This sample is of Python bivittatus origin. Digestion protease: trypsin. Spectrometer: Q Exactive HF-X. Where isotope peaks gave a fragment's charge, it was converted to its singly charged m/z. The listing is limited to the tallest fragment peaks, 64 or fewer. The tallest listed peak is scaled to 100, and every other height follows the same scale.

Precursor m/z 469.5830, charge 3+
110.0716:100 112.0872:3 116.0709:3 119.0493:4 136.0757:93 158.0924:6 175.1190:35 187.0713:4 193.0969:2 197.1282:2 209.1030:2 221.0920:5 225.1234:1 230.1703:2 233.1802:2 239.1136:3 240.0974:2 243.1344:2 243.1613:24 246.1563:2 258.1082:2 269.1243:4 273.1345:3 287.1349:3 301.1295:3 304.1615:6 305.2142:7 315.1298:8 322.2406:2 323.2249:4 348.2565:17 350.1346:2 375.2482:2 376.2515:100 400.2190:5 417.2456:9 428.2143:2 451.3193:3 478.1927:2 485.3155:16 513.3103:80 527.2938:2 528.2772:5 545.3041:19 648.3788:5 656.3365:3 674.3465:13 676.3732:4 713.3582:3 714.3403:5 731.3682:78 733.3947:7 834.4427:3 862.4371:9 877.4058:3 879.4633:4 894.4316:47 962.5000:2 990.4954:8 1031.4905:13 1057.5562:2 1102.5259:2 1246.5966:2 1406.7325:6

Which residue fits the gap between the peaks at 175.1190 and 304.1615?
Difference 129.0425, in line with glutamate (E) (residue mass 129.0426).

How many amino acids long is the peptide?
Residue count: 9.

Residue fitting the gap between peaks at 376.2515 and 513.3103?
Here the gap is 137.0588, a match for histidine (H) with its residue mass of 137.0589.

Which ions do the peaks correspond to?
immonium H 110.0716; b_1 376.2515; immonium Y 136.0757; b_2 513.3103; y_6 731.3682; y_7 894.4316; y_1 175.1190; y_4 545.3041; a_1 348.2565; a_2 485.3155; y_8 1031.4905; y_5 674.3465; y_3 417.2456; b_5 862.4371; GEQ internal 315.1298; b_6 990.4954; b_4 733.3947; cleaved tag 305.2142; prec 1406.7325; y_1-17 158.0924; y_2 304.1615; y_4-17 528.2772; y_6-17 714.3403; a_3 648.3788; YG internal 221.0920; y_3-17 400.2190; b_3 676.3732; GE internal 187.0713; y_7-17 877.4058; y_6-18 713.3582; HY-28 internal 273.1345; y_2-17 287.1349; y_5-18 656.3365; immonium R-17 112.0872; HY internal 301.1295; a_5 834.4427; y_4-18 527.2938; YGE internal 350.1346; EQ internal 258.1082; GEQL internal 428.2143; LE internal 243.1344; YGEQ internal 478.1927; a_6 962.5000; YG-28 internal 193.0969; EQ-18 internal 240.0974; LE-18 internal 225.1234

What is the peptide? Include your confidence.
1. [TMTpro]-AHYGEQLER [0.99]

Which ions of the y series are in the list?
y1, y2, y3, y4, y5, y6, y7 and y8.

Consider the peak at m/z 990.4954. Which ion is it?
The peak at m/z 990.4954 comes from b_6, that is, the first 6 residues (AHYGEQ), charge 1+.

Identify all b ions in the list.
b1, b2, b3, b4, b5 and b6.